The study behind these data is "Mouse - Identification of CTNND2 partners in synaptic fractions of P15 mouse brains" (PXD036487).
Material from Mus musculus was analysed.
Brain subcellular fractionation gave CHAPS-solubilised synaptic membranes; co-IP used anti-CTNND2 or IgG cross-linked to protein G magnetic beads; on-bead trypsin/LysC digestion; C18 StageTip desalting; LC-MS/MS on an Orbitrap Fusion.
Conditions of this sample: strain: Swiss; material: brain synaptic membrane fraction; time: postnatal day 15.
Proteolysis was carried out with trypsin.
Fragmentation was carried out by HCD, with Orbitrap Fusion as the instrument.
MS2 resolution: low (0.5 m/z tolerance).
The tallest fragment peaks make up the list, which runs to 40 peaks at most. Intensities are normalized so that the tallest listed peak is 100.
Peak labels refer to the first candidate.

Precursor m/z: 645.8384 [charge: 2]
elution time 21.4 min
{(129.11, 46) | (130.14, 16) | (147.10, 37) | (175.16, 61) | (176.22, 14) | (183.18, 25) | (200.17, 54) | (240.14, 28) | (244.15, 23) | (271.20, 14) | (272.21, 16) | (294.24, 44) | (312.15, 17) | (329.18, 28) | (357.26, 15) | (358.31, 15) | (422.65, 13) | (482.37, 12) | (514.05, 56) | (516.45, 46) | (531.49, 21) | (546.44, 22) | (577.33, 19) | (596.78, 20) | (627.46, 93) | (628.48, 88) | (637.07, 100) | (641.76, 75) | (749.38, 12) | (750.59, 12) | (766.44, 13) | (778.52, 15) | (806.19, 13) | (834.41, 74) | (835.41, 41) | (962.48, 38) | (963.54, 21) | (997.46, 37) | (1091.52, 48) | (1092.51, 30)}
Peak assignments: 129.11 (y1-H2O); 147.10 (y1); 183.18 (b2-NH3); 200.17 (b2); 294.24 (y2); 312.15 (b3-NH3); 329.18 (b3); 546.44 (y10++); 577.33 (y5); 637.07 (precursor-H2O++); 834.41 (y8); 835.41 (y8 isotope); 962.48 (y9); 963.54 (y9 isotope); 997.46 (b10); 1091.52 (y10); 1092.51 (y10 isotope)
Proposed peptide: AQEKGVTGPEFK (99%)
Mods: none; Elemental formula: C57H91N15O19; Calculated monoisotopic mass: 1289.6616 Da; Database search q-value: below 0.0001; Species: Mus musculus; Precursor neutral mass: 1289.662 Da; Order not shown by the fragments: A1-Q2, G5-T7, G8-E10